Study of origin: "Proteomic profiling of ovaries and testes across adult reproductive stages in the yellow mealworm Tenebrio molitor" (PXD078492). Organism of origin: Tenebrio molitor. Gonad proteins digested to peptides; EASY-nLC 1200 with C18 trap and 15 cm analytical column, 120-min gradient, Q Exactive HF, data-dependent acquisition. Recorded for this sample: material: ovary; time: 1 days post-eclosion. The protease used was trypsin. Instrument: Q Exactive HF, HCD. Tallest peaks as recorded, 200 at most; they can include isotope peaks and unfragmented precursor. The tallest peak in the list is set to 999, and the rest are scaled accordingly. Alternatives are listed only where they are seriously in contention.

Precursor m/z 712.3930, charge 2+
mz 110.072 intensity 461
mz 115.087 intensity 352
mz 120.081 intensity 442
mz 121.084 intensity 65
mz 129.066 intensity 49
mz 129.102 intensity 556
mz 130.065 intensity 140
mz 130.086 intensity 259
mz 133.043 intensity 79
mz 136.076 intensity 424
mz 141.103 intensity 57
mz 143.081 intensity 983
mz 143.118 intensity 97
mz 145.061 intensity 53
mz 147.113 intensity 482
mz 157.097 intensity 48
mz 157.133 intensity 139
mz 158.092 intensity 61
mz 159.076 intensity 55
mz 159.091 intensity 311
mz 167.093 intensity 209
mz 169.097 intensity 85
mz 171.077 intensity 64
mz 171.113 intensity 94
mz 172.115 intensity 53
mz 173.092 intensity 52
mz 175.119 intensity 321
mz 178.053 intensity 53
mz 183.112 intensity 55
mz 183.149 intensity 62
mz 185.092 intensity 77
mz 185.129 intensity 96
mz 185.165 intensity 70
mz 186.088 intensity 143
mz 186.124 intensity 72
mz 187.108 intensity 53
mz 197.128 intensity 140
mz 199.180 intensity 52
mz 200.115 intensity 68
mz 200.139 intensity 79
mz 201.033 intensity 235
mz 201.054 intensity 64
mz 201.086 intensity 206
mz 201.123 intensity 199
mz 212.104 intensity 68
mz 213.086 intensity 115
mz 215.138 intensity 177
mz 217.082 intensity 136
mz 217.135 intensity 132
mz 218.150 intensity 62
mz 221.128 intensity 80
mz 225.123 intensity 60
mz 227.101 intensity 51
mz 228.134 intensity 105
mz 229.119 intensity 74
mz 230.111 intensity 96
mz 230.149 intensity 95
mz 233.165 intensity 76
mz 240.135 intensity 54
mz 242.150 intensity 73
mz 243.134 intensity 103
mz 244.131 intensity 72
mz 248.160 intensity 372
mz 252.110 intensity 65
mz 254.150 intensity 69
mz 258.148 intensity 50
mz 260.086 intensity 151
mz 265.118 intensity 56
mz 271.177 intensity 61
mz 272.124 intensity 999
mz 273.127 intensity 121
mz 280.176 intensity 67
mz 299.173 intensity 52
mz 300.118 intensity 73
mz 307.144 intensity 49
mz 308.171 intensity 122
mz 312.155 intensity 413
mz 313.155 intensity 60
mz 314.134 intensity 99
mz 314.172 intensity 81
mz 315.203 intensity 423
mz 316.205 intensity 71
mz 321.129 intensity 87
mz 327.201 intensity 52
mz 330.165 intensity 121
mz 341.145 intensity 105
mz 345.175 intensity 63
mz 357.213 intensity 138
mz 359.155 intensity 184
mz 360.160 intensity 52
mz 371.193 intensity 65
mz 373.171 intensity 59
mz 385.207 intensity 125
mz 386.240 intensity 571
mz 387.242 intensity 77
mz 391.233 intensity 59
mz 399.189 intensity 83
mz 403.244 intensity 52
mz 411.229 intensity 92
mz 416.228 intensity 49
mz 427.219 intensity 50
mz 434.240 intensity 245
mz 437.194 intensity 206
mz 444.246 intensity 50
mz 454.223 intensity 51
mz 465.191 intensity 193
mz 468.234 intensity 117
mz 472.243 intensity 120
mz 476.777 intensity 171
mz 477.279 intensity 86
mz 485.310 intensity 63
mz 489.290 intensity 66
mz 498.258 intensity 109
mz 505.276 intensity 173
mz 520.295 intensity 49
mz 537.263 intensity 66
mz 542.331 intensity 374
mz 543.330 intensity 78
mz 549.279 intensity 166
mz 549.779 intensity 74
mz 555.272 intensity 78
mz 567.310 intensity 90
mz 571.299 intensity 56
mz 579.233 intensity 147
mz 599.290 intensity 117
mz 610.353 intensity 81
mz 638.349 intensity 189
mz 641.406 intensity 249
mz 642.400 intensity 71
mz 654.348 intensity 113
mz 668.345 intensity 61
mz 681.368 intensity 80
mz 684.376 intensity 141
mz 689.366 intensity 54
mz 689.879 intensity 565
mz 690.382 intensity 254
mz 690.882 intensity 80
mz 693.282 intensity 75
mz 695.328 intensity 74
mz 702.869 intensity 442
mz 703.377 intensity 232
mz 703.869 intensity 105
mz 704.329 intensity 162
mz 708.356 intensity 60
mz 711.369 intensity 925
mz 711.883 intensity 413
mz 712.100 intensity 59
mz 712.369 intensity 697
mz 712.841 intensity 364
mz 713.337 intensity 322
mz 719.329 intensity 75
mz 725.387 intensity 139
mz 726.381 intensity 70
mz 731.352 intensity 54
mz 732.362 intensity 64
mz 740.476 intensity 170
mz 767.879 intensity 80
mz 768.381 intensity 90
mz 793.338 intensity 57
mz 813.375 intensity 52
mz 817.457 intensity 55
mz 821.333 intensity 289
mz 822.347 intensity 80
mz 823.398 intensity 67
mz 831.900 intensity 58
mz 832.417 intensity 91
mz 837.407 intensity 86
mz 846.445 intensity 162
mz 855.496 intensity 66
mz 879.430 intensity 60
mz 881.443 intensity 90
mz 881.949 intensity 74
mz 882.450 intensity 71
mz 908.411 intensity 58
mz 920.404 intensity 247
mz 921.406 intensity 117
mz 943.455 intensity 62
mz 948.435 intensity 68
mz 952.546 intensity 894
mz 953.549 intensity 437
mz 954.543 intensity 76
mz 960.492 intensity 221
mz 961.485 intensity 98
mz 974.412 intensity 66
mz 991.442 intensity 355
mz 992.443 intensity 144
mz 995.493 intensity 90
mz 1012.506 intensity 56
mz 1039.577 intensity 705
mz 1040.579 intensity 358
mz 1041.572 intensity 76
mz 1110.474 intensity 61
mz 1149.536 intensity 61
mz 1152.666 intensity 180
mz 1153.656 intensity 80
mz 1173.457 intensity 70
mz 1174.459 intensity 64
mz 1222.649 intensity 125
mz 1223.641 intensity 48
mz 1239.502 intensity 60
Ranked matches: {"AAEISPDVVGVAPAK": "99%"}
Mods: none
Protein match: Phosphatidylethanolamine-binding protein (GEV33_014089, A0A8J6L7F3)
Protein positions: 30-44
Organism: Tenebrio molitor
Observed mass: 1422.771 Da
Fragment assignments:
* 147.113 = y1
* 218.150 = y2
* 315.203 = y3
* 386.240 = y4
* 485.310 = y5
* 542.331 = y6
* 855.496 = y9
* 952.546 = y10
* 476.777 = y10++
* 1039.577 = y11
* 520.295 = y11++
* 1152.666 = y12
* 143.081 = b2
* 272.124 = b3
* 385.207 = b4
* 472.243 = b5
* 129.102 = y1-H2O
* 130.086 = y1-NH3
* 200.139 = y2-H2O
* 201.123 = y2-NH3
* 115.087 = a2
* 244.131 = a3
* 357.213 = a4
* 444.246 = a5
* 228.134 = GVA internal
* 240.135 = APA internal
* 300.118 = SPD internal
* 312.155 = PDV internal
* 314.172 = AEI internal
* 327.201 = VGVA internal
* 330.165 = EIS internal
* 371.193 = DVVG internal
* 399.189 = SPDV internal
* 427.219 = EISP internal
* 567.310 = PDVVGV internal
* 273.127 = b3 isotope
* 313.155 = PDV internal isotope
* 316.205 = y3 isotope
* 387.242 = y4 isotope
* 477.279 = y10++ isotope
* 543.330 = y6 isotope
* 953.549 = y10 isotope
* 1040.579 = y11 isotope